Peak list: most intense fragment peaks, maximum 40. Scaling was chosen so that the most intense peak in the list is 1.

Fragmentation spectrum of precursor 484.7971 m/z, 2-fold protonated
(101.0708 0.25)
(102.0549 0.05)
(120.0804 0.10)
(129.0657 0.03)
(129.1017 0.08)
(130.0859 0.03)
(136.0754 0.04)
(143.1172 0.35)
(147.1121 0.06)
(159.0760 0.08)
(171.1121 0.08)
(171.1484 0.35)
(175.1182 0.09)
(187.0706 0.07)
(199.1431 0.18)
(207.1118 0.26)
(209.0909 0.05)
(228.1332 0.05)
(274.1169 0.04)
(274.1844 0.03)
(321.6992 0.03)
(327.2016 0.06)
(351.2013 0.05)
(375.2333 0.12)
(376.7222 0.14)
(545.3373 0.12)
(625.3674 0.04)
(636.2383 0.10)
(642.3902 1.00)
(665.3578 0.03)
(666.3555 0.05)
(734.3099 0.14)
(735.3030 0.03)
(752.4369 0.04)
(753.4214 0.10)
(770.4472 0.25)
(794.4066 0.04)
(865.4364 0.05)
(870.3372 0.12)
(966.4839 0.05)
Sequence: VVQPGLTVR
Probability: 0.99
PTMs: none
Formula: C43H77N13O12
Backbone bonds with an ion: 6 of 8
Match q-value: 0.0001
Source protein: Putative pseudouridine methyltransferase (VC_A1059, Q9KKP3)
Protein positions: 104-112
Measured neutral mass: 967.580 Da
Order not fixed by the main ion series: G5-L6
Explained peaks: 175.1182 y(1); 274.1844 y(2); 375.2333 y(3); 545.3373 y(5); 642.3902 y(6); 321.6992 y(6)^2; 770.4472 y(7); 199.1431 b(2); 327.2016 b(3); 625.3674 y(6)-17; 752.4369 y(7)-18; 753.4214 y(7)-17; 376.7222 y(7)-18^2; 171.1484 a(2); 143.1172 int(GL-28); 171.1121 int(GL); 228.1332 int(VQ); 101.0708 immonium Q

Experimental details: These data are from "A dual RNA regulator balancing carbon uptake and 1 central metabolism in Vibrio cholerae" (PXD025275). Sample source (organism): Vibrio cholerae O1 biovar El Tor str. N16961. Experimental condition: material: cell lysate immunoprecipitate; genotype: wild type with SPA-tagged vcdP over-expression plasmid; treatment: anti-FLAG pull-down; medium: LB; time: mid-log phase. Digestion protease: trypsin. Recorded with HCD fragmentation (instrument: Q Exactive Plus).